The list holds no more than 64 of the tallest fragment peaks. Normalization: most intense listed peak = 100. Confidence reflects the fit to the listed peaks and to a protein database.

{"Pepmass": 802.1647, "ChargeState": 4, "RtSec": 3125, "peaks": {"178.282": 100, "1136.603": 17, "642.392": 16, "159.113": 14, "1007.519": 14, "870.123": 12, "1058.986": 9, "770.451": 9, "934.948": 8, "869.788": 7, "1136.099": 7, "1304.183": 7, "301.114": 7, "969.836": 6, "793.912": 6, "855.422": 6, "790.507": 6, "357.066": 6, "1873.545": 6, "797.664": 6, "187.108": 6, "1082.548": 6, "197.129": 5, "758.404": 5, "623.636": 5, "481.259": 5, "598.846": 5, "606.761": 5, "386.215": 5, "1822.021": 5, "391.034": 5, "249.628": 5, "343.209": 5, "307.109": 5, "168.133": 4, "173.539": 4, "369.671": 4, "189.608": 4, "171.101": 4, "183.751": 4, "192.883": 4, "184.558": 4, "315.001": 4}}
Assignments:
- y3, 343.209
- y6, 642.392
- y7, 770.451
- y20++, 1136.099
- b2, 187.108
- b23+++, 855.422
- a2, 159.113
- parent-H2O++++, 797.664
- y20++ M+1, 1136.603
Peptide call: SVNGEISTFPTAENIHHNNILFQSIVPAR 60%
Measured neutral mass: 3204.630 Da

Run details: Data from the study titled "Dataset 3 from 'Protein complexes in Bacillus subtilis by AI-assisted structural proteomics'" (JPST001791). Taxon: Bacillus subtilis subsp. subtilis str. 168. Experimental condition: strain: 168; material: cells, soluble proteome; treatment: in-cell crosslinking with DSSO; extract: crosslinked peptides enriched by cation exchange and size exclusion chromatography. Proteins were cut into peptides with trypsin. The measurements were made on Orbitrap Fusion Lumos.